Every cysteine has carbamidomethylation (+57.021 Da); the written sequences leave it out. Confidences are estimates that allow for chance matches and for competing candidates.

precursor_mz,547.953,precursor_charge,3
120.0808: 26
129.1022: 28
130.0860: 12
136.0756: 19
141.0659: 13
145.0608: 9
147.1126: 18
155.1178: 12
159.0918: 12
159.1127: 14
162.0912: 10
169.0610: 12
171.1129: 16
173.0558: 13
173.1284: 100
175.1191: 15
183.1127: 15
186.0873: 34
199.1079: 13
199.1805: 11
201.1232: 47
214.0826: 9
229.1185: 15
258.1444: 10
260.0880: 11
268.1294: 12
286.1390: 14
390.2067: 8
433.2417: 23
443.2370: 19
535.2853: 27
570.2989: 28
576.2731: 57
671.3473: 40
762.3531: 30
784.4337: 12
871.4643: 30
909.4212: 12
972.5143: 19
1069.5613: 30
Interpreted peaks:
- 147.1126: y1 +K
- 433.2417: y4 +GTQ
- 570.2989: y5 +H
- 671.3473: y6 +T
- 784.4337: y7 +I
- 871.4643: y8 +S
- 972.5143: y9 +T
- 1069.5613: y10 +P
- 535.2853: y10(2+)
- 201.1232: b2 +LS
- 129.1022: y1-H2O
- 130.0860: y1-NH3
- 258.1444: y2-NH3
- 183.1127: b2-H2O
- 173.1284: a2
- 145.0608: int(GS)
- 171.1129: int(PT-CO)
- 173.0558: int(DG)
- 199.1079: int(PT)
- 229.1185: int(LD)
- 260.0880: int(DGS)
- 286.1390: int(LDG)
Leading candidate: LSLDGSPTSITHGTQK (0.99)
PTMs: none
Formula: C69H116N20O26
Monoisotopic mass: 1640.8370 Da
Cleavages seen: 9 of 15
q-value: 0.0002
Measured neutral mass: 1640.837 Da
Residues the ladder does not order: L1-S2, L3-S6, G13-Q15

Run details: Digested with trypsin. Acquisition was done on Q Exactive.